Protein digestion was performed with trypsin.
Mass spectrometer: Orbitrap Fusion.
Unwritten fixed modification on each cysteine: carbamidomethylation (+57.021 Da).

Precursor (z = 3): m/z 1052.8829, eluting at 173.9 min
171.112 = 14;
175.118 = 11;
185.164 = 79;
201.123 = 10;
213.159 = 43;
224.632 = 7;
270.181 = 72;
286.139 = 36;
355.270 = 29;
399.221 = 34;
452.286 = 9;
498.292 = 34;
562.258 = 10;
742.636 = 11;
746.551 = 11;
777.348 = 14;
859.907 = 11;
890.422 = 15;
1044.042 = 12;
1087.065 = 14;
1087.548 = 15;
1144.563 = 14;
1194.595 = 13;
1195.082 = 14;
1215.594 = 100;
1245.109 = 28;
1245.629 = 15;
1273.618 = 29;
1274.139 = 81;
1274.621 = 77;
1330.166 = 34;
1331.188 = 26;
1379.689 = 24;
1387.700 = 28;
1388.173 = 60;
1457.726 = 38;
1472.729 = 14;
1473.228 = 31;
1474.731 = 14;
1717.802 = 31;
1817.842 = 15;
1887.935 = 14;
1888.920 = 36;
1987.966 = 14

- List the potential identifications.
  VIGIDLGTTNSVVAVMEGGKPEVITNSEGNR (near certain)

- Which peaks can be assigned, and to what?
  y1 = 175.12 | y5 = 562.26 | y7 = 777.35 | y8 = 890.42 | y11 = 1215.59 | y14 = 1457.73 | y16 = 1717.80 | y18 = 1887.94 | y21(2+) = 1087.07 | y23(2+) = 1194.60 | y24(2+) = 1245.11 | y25(2+) = 1273.62 | y26(2+) = 1330.17 | y27(2+) = 1387.70 | y29(2+) = 1472.73 | b2 = 213.16 | b3 = 270.18 | b5 = 498.29 | a2 = 185.16 | int(IG) = 171.11 | int(GID) = 286.14 | int(IGID) = 399.22 | y29(2+) M+1 = 1473.23

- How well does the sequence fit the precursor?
  The error is +4.3 ppm relative to the theoretical m/z of 1052.8784.